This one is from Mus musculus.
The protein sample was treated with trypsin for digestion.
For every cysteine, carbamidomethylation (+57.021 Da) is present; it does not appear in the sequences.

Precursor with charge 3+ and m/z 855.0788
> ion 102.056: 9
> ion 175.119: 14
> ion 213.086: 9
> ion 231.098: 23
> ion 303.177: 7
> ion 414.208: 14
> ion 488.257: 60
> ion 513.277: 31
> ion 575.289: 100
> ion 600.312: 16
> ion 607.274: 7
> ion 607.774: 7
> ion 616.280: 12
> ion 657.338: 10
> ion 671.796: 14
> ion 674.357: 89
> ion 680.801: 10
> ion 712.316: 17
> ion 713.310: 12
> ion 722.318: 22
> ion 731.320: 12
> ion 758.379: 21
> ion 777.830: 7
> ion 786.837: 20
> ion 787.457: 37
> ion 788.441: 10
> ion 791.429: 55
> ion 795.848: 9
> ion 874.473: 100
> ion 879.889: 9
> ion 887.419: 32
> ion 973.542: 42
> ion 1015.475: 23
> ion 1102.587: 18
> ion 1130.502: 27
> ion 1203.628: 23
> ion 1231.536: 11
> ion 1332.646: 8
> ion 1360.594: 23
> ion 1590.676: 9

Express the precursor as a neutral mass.
Mass (neutral) 2562.215 Da, computed as (m/z − 1.00728) × 3.

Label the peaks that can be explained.
175.119 is y1 +R, 303.177 is y2 +Q, 488.257 is y4 +GQ, 575.289 is y5 +S, 674.357 is y6 +V, 874.473 is y8 +SL, 973.542 is y9 +V, 1102.587 is y10 +E, 1203.628 is y11 +T, 414.208 is b3 +RQE, 513.277 is b4 +V, 600.312 is b5 +S, 657.338 is b6 +G, 758.379 is b7 +T, 887.419 is b8 +E, 1015.475 is b9 +Q, 1130.502 is b10 +D, 616.280 is b11^2 +T, 1360.594 is b12 +E, 680.801 is b12^2, 731.320 is b13^2 +T, 1590.676 is b14 +E, 795.848 is b14^2, 607.274 is b11-H2O^2, 607.774 is b11-NH3^2, 671.796 is b12-H2O^2, 722.318 is b13-H2O^2, 786.837 is b14-H2O^2, 879.889 is b16-H2O^2, 213.086 is int. TE-H2O, 231.098 is int. TE, 102.056 is Imm-E

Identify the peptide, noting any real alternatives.
RQEVSGTEQDTETEVSLVSGQQR (prob. 0.99)